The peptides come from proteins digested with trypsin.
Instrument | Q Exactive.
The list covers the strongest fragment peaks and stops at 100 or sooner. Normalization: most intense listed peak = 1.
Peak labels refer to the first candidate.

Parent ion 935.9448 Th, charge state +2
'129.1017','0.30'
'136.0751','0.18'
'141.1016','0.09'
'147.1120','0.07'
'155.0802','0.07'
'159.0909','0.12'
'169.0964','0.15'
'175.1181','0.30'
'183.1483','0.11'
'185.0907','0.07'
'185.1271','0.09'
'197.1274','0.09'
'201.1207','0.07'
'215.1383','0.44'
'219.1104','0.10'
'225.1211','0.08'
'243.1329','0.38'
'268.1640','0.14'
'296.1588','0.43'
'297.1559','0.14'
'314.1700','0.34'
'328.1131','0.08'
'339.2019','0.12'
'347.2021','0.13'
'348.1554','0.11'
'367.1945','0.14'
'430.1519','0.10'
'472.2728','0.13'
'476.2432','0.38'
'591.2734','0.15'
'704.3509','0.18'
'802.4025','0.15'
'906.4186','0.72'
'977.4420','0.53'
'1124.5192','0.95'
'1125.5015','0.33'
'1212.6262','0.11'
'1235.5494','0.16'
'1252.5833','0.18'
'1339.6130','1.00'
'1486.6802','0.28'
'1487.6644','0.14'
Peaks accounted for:
175.1181 → y1
347.2021 → y3
476.2432 → y4
591.2734 → y5
704.3509 → y6
906.4186 → y8
977.4420 → y9
1124.5192 → y10
1252.5833 → y11
1339.6130 → y12
1486.6802 → y13
243.1329 → b2
314.1700 → b3
1235.5494 → y11-NH3
225.1211 → b2-H2O
296.1588 → b3-H2O
367.1945 → b4-H2O
215.1383 → a2
185.1271 → LA internal
219.1104 → AF internal
Proposed sequence: ELAAFSQFASDLDEATR (very strong, 99%)
PTMs: none
Theoretical neutral mass: 1869.8745 Da
Bonds covered: 13 of 16
Neutral mass: 1869.875 Da
Residues the ladder does not order: E1-L2, S10-D11, A15-T16